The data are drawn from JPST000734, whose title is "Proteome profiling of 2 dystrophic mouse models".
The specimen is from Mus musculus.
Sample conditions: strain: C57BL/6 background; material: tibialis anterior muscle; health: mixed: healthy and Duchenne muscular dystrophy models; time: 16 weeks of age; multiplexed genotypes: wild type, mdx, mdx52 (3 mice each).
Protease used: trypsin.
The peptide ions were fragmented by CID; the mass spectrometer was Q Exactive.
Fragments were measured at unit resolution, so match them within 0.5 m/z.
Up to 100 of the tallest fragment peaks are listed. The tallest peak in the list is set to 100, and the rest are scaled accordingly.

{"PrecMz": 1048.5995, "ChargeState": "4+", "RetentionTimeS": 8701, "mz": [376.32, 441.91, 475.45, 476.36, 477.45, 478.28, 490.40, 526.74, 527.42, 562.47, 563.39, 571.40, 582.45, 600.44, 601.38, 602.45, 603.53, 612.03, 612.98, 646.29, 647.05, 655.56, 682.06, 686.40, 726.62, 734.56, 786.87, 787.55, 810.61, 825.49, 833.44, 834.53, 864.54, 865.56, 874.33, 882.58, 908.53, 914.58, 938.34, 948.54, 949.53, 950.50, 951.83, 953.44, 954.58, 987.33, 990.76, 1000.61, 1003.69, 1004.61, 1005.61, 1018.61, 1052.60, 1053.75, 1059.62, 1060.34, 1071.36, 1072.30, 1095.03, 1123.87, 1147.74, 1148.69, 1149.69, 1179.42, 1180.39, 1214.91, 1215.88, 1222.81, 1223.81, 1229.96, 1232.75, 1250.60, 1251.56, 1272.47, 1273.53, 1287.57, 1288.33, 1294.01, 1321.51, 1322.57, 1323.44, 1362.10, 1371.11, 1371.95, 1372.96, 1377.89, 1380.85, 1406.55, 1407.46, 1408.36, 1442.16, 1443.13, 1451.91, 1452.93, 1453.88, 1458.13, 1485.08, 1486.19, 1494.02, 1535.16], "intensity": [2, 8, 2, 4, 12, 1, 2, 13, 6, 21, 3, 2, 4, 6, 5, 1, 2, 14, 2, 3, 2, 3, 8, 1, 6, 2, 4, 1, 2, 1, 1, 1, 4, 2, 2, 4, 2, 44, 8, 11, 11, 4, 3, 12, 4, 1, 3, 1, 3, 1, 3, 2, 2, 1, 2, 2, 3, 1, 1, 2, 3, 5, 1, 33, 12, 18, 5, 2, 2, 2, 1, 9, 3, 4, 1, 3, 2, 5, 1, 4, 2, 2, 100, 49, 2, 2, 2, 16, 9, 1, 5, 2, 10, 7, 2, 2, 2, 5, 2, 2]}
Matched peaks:
* 376.32 = y1
* 441.91 = b8++
* 477.45 = b9++
* 562.47 = b11++
* 582.45 = b4-H2O
* 600.44 = b4
* 612.03 = b12++
* 864.54 = b8-H2O
* 865.56 = b8-H2O 13C
* 914.58 = y22+++
* 953.44 = b9
* 954.58 = b9 13C
* 1123.87 = b11
* 1179.42 = y17++
* 1214.91 = y18++
* 1222.81 = b12
* 1223.81 = b12 13C
* 1250.60 = y19++
* 1294.01 = y20++
* 1322.57 = y21++
* 1371.11 = y22++
* 1380.85 = b14
* 1406.55 = y23++
* 1451.91 = b15
* 1452.93 = b15 13C
Best hit: (tmt)-LASVPAGGAVAVSAAPGSAAPAAGSAPAAAEEK(tmt)K(tmt)DEK(tmt) [90%]
Precursor mass error: +7.9 ppm | Matched intensity: 55% | Bonds covered: 13 of 36 | Residues the ladder does not order: L1-V4, P5-G8, V10-A11, S13-A14, P21-E36